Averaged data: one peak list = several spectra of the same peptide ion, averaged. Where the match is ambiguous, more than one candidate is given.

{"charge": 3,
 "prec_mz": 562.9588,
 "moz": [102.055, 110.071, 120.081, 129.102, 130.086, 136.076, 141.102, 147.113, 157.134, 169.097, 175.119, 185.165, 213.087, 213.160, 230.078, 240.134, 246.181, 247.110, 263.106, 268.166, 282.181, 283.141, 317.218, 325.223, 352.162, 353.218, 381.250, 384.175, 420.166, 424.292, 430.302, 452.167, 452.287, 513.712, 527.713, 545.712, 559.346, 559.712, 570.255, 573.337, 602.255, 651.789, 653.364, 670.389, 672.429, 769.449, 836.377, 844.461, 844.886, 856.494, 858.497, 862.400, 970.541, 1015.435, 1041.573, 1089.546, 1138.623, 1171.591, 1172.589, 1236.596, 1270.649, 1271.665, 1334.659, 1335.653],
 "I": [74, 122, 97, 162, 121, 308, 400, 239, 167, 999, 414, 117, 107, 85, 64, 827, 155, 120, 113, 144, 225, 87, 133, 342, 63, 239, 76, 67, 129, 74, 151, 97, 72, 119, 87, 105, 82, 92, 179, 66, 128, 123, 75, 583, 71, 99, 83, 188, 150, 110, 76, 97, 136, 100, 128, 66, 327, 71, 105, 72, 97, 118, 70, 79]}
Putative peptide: APAIVM[Oxidation]DDADLELAVK [moderate, 75%]; alternatively APAIVM[Oxidation]DDADIELAVK [very low, 20%]
Interpreted peaks (first sequence): 147.11 -> y1 +K, 246.18 -> y2 +V, 317.22 -> y3 +A, 430.30 -> y4 +L, 559.35 -> y5 +E, 672.43 -> y6 +L, 858.50 -> y8 +AD, 1334.66 -> y12, 169.10 -> b2 +AP, 240.13 -> b3 +A, 353.22 -> b4 +I, 452.29 -> b5 +V, 1015.44 -> b10, 129.10 -> y1-H2O, 130.09 -> y1-NH3, 769.45 -> y7-H2O, 1171.59 -> y11-CH4SO, 1270.65 -> y12-CH4SO, 141.10 -> a2, 325.22 -> a4, 424.29 -> a5, 282.18 -> int PAI, 381.25 -> int PAIV, 102.06 -> Imm-E, 1271.67 -> y12-CH4SO+i, 1335.65 -> y12+i

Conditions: The sample was obtained from Escherichia coli. Fragmentation was carried out by HCD.